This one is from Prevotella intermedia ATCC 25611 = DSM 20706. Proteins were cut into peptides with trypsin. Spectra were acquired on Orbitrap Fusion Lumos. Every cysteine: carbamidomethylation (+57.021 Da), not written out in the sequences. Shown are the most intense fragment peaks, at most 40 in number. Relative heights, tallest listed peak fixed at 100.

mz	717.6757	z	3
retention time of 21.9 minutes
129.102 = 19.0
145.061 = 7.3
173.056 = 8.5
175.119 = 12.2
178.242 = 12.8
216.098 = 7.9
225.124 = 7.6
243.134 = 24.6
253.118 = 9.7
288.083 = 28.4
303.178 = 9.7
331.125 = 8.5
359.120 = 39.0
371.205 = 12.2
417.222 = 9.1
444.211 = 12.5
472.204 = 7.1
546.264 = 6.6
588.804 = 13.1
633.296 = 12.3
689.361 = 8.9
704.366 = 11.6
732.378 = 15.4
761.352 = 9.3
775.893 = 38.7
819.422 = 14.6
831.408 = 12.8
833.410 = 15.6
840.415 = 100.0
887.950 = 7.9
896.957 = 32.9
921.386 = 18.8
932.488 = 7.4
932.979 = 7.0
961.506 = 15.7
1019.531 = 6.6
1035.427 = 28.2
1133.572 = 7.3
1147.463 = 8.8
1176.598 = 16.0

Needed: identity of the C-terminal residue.
R, arginine.

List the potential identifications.
N(deam)GDAIESSTVSQKEGKETNR
Estimated confidence: 98%

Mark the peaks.
* 840.42 = y15++
* 359.12 = b4+
* 775.89 = y14++
* 896.96 = y16++
* 288.08 = b3+
* 243.13 = IE internal
* 1176.60 = y10+
* 961.51 = y8+
* 833.41 = y7+
* 732.38 = y13++
* 588.80 = y10++
* 831.41 = y15-H2O++
* 444.21 = a5+
* 175.12 = y1+
* 704.37 = y6+
* 331.13 = a4+
* 173.06 = b2+
* 887.95 = y16-H2O++
* 216.10 = SQ internal
* 225.12 = IE-H2O internal
* 145.06 = a2+
* 472.20 = b5+

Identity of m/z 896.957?
m/z 896.957 is y16++: the last 16 residues (IESSTVSQKEGKETNR), charge 2+.

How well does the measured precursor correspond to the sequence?
Theory gives m/z 717.6769; the error is then -1.6 ppm.

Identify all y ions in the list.
y1, y6, y7, y8, y10, y13, y14, y15 and y16.